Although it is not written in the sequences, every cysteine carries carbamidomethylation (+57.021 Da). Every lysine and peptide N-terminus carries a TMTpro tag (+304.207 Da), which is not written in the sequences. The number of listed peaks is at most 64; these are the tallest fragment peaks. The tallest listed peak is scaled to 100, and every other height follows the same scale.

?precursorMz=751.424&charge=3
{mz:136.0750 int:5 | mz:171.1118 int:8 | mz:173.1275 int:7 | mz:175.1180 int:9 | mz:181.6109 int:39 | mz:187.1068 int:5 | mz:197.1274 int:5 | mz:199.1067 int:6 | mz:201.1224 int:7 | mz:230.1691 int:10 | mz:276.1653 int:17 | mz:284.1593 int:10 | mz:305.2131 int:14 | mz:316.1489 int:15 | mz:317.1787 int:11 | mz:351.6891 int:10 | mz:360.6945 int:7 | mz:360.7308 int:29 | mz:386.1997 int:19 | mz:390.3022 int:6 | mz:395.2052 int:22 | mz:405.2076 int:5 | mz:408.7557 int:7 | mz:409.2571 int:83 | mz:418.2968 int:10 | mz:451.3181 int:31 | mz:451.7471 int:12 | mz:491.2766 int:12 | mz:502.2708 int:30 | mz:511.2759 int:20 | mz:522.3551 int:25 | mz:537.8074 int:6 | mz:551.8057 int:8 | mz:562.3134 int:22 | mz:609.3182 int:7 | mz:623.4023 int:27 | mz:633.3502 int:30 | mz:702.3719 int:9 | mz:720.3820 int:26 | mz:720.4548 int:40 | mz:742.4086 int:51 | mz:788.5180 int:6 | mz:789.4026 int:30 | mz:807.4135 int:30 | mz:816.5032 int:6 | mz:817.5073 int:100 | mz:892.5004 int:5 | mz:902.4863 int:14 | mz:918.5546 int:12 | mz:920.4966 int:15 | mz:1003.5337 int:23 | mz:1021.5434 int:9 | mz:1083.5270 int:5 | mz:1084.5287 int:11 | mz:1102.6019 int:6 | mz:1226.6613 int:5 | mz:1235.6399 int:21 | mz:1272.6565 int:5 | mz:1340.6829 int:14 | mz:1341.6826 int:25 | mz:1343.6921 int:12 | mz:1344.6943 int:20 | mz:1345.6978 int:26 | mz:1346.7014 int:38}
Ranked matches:
1. ADAASSLTVDVTPPTAK, 0.99
Formula: C86[13C]14H168N20[15N]4O33
Theoretical neutral mass: 2251.2557 Da
Cleavages seen: 14 of 16
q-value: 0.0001
From protein: Golgi reassembly-stacking protein 2 (GORASP2, Q9H8Y8)
Location: 404-420
Organism: Homo sapiens
Explained peaks: 171.1118 is internal-TP-CO, 173.1275 is internal-SL-CO, 199.1067 is internal-TP, 201.1224 is internal-SL, 305.2131 is tag ion, 316.1489 is internal-TVD, 360.7308 is y4++, 409.2571 is y5++, 451.3181 is y1, 491.2766 is b2, 522.3551 is y2, 562.3134 is b3, 623.4023 is y3, 633.3502 is b4, 702.3719 is b5-H2O, 720.3820 is b5, 720.4548 is y4, 789.4026 is b6-H2O, 807.4135 is b6, 817.5073 is y5, 892.5004 is a7, 902.4863 is b7-H2O, 918.5546 is y6, 920.4966 is b7, 1003.5337 is b8-H2O, 1021.5434 is b8, 1102.6019 is b9-H2O, 1235.6399 is b10

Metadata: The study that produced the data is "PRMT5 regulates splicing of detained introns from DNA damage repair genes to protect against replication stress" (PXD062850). Species: Homo sapiens. Sample details: material: Merkel cell carcinoma cells. The enzyme used for digestion was trypsin. Acquired on Orbitrap Eclipse with HCD.